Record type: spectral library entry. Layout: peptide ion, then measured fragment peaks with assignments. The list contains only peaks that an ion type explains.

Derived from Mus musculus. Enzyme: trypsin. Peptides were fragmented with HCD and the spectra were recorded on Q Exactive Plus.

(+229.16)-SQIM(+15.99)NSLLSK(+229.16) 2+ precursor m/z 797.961
230.169 31 tag ion
289.206 3 a1
317.200 11 b1
376.273 12 y1
417.264 4 a2
427.249 2 b2-18
445.258 19 b2
463.305 15 y2
530.347 17 a3
558.341 8 b3
576.389 9 y3
641.377 4 b4-64
689.472 4 y4
755.425 4 b5-64
765.961 100 prec-64^2
776.503 4 y5
842.453 4 b6-64
890.548 4 y6
955.536 5 b7-64
973.581 6 y7-64
1068.625 3 b8-64
1086.662 3 y8-64
Est. probability: 99%

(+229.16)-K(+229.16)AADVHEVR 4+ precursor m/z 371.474
110.071 47 imm H
158.092 6 y1-17
175.118 14 y1
209.139 3 int VH-28
230.169 10 tag ion
237.134 4 int VH
239.112 2 int HE-28
257.160 2 y2-17
267.108 4 int HE
270.647 41 y4^2
274.186 22 y2
294.216 3 b1^2
320.181 7 y5^2
329.734 6 b2^2
365.253 8 b3^2
385.219 5 y3-18
403.228 27 y3
413.212 1 y7^2
422.766 100 b4^2
472.300 7 b5^2
540.286 10 y4
Est. probability: 99%